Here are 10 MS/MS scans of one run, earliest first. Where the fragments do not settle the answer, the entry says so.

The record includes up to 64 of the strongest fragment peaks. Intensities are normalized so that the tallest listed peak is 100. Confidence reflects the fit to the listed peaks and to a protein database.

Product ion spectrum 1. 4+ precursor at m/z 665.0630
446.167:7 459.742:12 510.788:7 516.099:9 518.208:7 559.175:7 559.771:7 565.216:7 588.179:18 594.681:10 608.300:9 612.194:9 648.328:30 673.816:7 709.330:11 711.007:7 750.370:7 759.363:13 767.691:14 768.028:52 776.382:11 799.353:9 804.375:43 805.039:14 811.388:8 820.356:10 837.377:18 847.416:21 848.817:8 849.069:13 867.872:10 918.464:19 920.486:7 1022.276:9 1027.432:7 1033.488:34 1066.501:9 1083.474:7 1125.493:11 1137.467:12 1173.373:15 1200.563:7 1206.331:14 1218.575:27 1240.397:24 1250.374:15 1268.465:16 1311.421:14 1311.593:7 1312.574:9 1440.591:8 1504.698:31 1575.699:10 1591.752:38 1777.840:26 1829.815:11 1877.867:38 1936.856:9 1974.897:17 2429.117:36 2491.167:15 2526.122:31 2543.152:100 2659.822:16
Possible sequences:
- LDQGN[Deamidated]LHTSVSSAQGQDAAQSEEKR | leaning, 65%
- LDQ[Deamidated]GNLHTSVSSAQGQDAAQSEEKR | doubtful, 20%
- LDQGNLHTSVSSAQGQDAAQSEEKR at M+1 | doubtful, 5%
Species: Homo sapiens
Observed mass: 2656.223 Da
Identified fragments for the leading candidate:
804.375,b16-NH3++
1591.752,y15
2429.117,y23
1033.488,y9
1504.698,y14
2526.122,y24-H2O
648.328,y5
1218.575,y11
1777.840,y17
847.416,y7
918.464,y8
837.377,y16-NH3++
767.691,y22+++
759.363,y6-NH3
459.742,y8++
709.330,y13++
776.382,y6
1066.501,b10
1200.563,y11-H2O
1311.593,b13
673.816,y12++

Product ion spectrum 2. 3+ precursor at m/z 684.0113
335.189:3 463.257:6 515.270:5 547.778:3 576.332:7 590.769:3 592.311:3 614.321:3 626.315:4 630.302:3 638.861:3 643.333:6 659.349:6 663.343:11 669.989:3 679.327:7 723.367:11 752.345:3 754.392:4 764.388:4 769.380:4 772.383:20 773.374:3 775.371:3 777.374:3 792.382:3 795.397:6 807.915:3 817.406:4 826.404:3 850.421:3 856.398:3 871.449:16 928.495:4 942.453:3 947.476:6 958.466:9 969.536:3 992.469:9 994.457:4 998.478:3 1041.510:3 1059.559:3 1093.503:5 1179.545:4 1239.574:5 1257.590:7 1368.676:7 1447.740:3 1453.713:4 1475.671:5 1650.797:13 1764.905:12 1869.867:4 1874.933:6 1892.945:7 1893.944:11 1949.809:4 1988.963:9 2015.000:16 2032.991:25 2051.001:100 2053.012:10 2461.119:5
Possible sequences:
- SAELNKEVST[Dehydrated]NTAM[Oxidation]IQTSK | leaning, 65%
- SAELNKEVSTNT[Dehydrated]AM[Oxidation]IQTSK | doubtful, 15%
- SAELNKEVS[Dehydrated]TNTAM[Oxidation]IQTSK | doubtful, 10%
The site of the modification is ambiguous.
Species: Homo sapiens
Observed mass: 2049.012 Da
Identified fragments for the leading candidate:
772.383,b7
871.449,b8
723.367,y6
992.469,y9-NH3
958.466,b9
576.332,y5
1874.933,y17-NH3
463.257,y4
643.333,b6
1239.574,b12-NH3
1179.545,y11
626.315,b6-NH3
1041.510,b10
777.374,y7-NH3
335.189,y3

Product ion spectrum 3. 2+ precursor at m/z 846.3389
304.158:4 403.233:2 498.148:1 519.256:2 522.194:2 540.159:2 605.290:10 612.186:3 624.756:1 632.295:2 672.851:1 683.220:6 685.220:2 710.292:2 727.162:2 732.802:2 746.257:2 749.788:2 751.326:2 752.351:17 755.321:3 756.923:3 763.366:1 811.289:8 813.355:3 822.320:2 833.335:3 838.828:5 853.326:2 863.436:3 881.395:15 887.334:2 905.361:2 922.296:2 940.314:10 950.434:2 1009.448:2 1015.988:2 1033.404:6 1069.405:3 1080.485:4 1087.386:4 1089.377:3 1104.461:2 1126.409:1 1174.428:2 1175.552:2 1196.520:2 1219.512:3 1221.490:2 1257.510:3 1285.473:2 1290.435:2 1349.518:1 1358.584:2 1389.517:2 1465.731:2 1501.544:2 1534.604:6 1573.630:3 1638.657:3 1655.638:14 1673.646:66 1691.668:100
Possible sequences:
- SANAEDAQEFSDVER, carrying an aluminium ion in place of three protons (+23.958 Da) at an undetermined site | fairly confident, 90%
Species: Homo sapiens
Observed mass: 1690.663 Da
Identified fragments:
1691.668,precursor
752.351,y6
881.395,y7
940.314,b9
605.290,y5
811.289,b8
683.220,b7
1087.386,b10
1080.485,y9
304.158,y2
612.186,b6
1009.448,y8
403.233,y3
922.296,b9-H2O
710.292,y12++
1174.428,b11

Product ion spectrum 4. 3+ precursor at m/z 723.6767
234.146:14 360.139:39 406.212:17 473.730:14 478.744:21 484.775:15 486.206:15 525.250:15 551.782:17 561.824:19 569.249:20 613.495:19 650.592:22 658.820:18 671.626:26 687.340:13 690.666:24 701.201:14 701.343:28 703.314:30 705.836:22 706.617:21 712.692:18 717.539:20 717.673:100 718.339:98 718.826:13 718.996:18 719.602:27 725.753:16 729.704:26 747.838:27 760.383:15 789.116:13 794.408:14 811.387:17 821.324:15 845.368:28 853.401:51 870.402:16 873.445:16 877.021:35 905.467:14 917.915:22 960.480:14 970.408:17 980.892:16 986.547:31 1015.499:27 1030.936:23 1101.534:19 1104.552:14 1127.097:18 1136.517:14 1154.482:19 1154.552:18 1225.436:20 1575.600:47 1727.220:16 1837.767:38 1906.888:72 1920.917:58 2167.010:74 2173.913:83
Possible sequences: unknown
Observed mass: 2168.008 Da

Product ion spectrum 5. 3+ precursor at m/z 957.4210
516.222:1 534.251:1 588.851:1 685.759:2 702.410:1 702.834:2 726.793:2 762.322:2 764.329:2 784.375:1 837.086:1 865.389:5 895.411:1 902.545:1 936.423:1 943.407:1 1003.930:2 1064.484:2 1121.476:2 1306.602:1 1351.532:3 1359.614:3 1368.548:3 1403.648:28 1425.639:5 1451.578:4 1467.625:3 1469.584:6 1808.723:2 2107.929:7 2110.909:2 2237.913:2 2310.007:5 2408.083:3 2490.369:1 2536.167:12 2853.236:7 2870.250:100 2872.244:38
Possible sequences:
- WM[Oxidation]QVSNPEAGETVPGGQAQTGASTESGR with a sodium ion in place of a proton (+21.982 Da); the site is not settled | doubtful, 25%
- W[Oxidation]MQVSNPEAGETVPGGQAQTGASTESGR + a sodium ion in place of a proton (+21.982 Da) (site open) | doubtful, 15%
The site of the modification is ambiguous.
Observed mass: 2869.241 Da
Identified fragments for the leading candidate:
2870.250,precursor
1403.648,y15
2310.007,y24
865.389,y9
1368.548,b12
1467.625,b13
1351.532,b12-NH3
762.322,b6
1064.484,y11
1306.602,y14
895.411,y19++

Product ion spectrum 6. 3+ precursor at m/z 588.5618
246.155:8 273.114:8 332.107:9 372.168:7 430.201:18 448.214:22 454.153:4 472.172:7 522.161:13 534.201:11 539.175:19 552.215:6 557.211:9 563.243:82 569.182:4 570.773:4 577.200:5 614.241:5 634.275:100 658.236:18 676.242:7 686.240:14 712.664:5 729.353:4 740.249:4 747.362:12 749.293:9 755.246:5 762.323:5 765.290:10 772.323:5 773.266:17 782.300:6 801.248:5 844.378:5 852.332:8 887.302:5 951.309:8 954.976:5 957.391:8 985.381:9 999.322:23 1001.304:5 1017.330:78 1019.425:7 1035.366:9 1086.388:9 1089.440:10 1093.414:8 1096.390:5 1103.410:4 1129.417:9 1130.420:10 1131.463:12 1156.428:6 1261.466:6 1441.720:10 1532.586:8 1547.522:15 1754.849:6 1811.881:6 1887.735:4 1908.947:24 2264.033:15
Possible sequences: not identified
Observed mass: 1762.664 Da

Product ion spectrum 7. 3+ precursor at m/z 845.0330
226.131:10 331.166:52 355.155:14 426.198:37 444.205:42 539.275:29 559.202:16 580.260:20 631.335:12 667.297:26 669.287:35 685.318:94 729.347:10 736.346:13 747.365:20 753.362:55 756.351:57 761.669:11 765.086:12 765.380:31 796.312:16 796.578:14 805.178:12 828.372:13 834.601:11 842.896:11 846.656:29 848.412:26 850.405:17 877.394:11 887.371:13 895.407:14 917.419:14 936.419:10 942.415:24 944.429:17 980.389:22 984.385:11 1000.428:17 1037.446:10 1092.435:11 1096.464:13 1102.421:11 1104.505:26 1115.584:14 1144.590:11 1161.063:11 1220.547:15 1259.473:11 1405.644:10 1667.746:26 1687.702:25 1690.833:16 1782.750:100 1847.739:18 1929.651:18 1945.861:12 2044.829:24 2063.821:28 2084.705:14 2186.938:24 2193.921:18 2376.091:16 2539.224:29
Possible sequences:
- DNLTLW[Trp->Kynurenin]TADNAGEEGGEAPQEPQS | tentative, 40%
Observed mass: 2532.077 Da
Identified fragments:
685.318,y6
756.351,y7
331.166,y3
444.205,b4
426.198,b4-H2O
539.275,b5-H2O
848.412,b7
667.297,y6-H2O
942.415,y9
747.365,b6
1945.861,b19
1405.644,b13
729.347,b6-H2O

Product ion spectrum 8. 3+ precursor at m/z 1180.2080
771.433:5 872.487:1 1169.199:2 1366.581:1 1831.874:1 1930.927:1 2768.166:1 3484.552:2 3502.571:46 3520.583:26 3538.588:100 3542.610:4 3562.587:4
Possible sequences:
- NHEEEMKEFSNQVVGQVNVEMDATPGIDLTR with a sodium ion in place of a proton (+21.982 Da); the site is not settled | tentative, 40%
Observed mass: 3537.602 Da
Identified fragments:
771.433,y7
2768.166,b24
872.487,y8

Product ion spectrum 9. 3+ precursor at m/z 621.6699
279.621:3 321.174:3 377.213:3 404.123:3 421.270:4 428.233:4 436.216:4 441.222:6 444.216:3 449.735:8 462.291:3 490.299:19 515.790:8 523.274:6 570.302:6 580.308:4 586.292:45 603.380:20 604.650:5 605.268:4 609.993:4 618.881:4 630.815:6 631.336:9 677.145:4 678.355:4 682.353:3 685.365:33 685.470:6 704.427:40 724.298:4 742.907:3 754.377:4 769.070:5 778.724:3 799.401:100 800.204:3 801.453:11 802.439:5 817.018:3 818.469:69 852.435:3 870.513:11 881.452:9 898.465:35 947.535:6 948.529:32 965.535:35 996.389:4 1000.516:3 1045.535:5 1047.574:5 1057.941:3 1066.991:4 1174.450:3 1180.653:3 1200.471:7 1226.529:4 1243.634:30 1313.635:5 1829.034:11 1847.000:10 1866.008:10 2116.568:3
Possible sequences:
- RK[Formyl]GTDVNVFNTILTTR | leaning, 75%
- [Formyl]-RKGTDVNVFNTILTTR | doubtful, 10%
The site of the modification is ambiguous.
Species: Homo sapiens
Observed mass: 1861.988 Da
Identified fragments for the leading candidate:
799.401,b7
818.469,y7
586.292,b5
704.427,y6
965.535,y8
898.465,b8
685.365,b6
603.380,y5
490.299,y4
801.453,y7-NH3
881.452,b8-NH3
449.735,b8++
441.222,b8-NH3++
947.535,y8-H2O
630.815,b11++
523.274,b9++
1047.574,y9-NH3
1045.535,b9
678.355,b12-H2O++
377.213,y3

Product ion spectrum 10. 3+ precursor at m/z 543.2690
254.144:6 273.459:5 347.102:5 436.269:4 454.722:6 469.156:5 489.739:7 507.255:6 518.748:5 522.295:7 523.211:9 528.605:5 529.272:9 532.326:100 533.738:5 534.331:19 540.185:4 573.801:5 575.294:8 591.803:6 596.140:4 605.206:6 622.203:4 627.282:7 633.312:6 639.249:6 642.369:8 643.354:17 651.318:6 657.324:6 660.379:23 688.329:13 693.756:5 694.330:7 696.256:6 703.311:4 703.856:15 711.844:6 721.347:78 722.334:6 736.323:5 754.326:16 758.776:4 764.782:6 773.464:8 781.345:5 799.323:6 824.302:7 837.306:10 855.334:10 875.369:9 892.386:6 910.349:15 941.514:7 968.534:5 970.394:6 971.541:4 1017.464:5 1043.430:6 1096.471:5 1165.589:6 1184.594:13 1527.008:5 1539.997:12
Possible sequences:
- SVEEVASEIQPFLR, carrying an aluminium ion in place of three protons (+23.958 Da) at an undetermined site | tentative, 40%
Observed mass: 1626.785 Da
Identified fragments:
532.326,y4
721.347,y12++
660.379,y5
643.354,y5-NH3
855.334,b8
837.306,b8-H2O
773.464,y6
639.249,b6
469.156,b4
1096.471,b10
971.541,y8-H2O

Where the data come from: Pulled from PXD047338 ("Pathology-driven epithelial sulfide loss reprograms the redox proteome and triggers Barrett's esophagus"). Species of origin: Homo sapiens. Experimental condition: material: esophageal biopsy. The peptides result from digestion with trypsin. Instrument: timsTOF Pro 2.